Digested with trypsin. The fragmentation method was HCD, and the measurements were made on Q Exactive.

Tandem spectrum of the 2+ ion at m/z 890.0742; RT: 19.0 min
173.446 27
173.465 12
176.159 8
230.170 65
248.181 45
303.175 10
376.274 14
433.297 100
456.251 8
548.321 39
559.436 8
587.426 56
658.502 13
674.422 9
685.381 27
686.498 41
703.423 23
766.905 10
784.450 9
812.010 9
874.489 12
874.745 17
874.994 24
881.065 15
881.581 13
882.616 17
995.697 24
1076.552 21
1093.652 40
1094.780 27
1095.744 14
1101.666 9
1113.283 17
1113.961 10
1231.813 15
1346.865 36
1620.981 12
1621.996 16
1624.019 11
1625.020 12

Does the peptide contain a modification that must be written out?
Yes. Modification entry: a TMT 6/10/11-plex tag on the N-terminus, a TMT 6/10/11-plex tag on K1, deamidation on N8 and a TMT 6/10/11-plex tag on K10.

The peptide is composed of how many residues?
Residues: 10.

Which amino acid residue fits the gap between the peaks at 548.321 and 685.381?
Between the peaks lies a gap of 137.060, matching histidine (H), for which the residue mass is 137.059.

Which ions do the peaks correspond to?
376.274: y1 +K[TMT6plex]; 433.297: y2 +G; 548.321: y3 +N[Deamidated]; 685.381: y4 +H; 784.450: y5 +V; 1093.652: y8 +PVL; 587.426: b1 +[TMT6plex]-K[TMT6plex]; 686.498: b2 +V; 882.616: b4 +PV; 995.697: b5 +L; 1094.780: b6 +V; 1231.813: b7 +H; 1346.865: b8 +N[Deamidated]; 559.436: a1; 658.502: a2; 881.065: prec-H2O++; 230.170: whole tag

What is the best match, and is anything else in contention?
[TMT6plex]-K[TMT6plex]VPVLVHN[Deamidated]GK[TMT6plex] (almost certain)